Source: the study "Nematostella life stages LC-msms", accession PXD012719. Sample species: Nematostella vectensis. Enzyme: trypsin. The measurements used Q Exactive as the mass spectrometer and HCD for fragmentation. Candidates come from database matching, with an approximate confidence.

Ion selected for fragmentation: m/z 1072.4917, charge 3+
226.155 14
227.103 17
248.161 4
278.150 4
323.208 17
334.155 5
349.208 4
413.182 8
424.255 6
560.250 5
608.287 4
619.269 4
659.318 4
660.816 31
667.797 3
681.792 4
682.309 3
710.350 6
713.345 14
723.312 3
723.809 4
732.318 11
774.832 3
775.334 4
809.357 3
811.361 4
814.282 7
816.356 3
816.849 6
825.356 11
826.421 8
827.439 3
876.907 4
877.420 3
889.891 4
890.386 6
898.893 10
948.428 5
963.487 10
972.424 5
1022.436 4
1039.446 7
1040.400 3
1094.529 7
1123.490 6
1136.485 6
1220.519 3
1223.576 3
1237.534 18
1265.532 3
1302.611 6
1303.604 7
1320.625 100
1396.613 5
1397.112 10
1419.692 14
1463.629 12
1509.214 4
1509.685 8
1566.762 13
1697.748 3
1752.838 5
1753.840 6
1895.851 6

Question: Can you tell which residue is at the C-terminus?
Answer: Lysine, symbol K.

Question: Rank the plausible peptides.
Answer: {"TPPKPEDDGGENPEWFVPEMHLSNYTTK": "98%"}

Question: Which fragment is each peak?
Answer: 226.155 is int. PK; 227.103 is int. PE; 248.161 is y2; 278.150 is b3-H2O; 323.208 is int. PPK; 334.155 is int. WF; 349.208 is y3; 413.182 is int. PEW; 424.255 is b4; 560.250 is int. PEWF; 608.287 is int. PEMHL; 619.269 is b12++; 659.318 is int. PEWFV; 660.816 is y11++; 667.797 is b13++; 682.309 is int. PKPEDD; 710.350 is y12++; 713.345 is y6; 723.312 is b14-H2O++; 723.809 is b14-NH3++; 732.318 is b14++; 816.356 is b15-H2O++; 816.849 is b15-NH3++; 825.356 is b15++; 889.891 is b16-H2O++; 890.386 is b16-NH3++; 898.893 is b16++; 948.428 is b17++; 963.487 is y8; 1094.529 is y9; 1123.490 is b11; 1223.576 is y10; 1237.534 is b12; 1302.611 is y11-H2O; 1303.604 is y11-NH3; 1320.625 is y11; 1396.613 is y24++; 1397.112 is y24++ 13C; 1419.692 is y12; 1463.629 is b14; 1566.762 is y13; 1752.838 is y14; 1753.840 is y14 13C; 1895.851 is b17

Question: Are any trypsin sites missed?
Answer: There are none.

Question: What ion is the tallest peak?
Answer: m/z: 1320.625 | Ion: y11 | Description: the last 11 residues (PEMHLSNYTTK), charge 1+

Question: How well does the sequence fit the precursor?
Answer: That is an error of -0.6 ppm, since the calculated m/z is 1072.4924.